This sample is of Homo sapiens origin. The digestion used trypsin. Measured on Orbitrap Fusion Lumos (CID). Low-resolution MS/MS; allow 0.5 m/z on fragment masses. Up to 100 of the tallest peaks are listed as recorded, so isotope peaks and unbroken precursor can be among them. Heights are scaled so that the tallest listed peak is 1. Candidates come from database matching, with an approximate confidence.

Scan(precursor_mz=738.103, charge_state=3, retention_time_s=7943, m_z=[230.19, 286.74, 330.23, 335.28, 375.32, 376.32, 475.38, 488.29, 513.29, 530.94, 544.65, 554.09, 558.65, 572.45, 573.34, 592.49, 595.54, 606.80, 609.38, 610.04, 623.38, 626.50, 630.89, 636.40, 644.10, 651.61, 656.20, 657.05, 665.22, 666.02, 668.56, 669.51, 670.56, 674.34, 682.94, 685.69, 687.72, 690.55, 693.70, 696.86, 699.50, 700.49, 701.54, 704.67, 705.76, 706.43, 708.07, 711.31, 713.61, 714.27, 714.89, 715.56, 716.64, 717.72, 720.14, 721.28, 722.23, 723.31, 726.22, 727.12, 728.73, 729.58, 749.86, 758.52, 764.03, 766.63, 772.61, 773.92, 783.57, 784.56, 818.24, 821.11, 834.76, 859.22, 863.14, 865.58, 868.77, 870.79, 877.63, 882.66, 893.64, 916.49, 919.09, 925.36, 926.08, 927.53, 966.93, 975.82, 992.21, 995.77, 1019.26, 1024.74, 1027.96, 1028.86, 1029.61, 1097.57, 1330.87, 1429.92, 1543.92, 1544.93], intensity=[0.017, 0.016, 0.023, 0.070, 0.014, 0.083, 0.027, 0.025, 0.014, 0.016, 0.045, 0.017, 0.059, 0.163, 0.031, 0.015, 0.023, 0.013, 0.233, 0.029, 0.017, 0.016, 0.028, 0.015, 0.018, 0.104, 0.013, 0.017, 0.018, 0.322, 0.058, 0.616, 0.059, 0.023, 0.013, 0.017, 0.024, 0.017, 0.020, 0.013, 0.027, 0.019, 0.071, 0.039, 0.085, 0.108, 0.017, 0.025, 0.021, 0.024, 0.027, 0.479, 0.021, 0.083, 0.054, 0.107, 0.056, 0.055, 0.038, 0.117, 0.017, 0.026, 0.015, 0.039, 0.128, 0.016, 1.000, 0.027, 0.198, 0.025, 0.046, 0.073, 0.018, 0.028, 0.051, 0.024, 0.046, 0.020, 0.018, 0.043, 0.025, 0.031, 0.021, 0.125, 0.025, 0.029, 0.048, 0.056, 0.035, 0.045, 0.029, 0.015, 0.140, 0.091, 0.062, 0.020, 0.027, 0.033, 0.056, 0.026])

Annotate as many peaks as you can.
y1 +K(tmt) (376.32), y2 +V (475.38), y3 +P (572.45), y4 +P (669.51), y4²⁺ (335.28), y5 +N (783.57), y6 +V (882.66), y7 +L (995.77), y11²⁺ (863.14), y12²⁺ +E (927.53), b2 +(tmt)-EE (488.29), b6²⁺ (609.38), b7 +L (1330.87), b7²⁺ (666.02), b8 +V (1429.92), b8²⁺ (715.56), b9 +N (1543.92), b9²⁺ (772.61), b10²⁺ +P (821.11), y4-H2O (651.61), b8-H2O²⁺ (706.43), y3 13C (573.34), y4 13C (670.56), y5 13C (784.56), b9 13C (1544.93)

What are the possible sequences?
(tmt)-EEGK(tmt)WELVNPPVK(tmt)
Conf.: 0.99

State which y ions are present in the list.
y1, y2, y3, y4, y5, y6, y7, y11 and y12.

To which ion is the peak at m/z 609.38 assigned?
At m/z 609.38 the ion is b6²⁺, which denotes the first 6 residues (EEGKWE), charge 2+.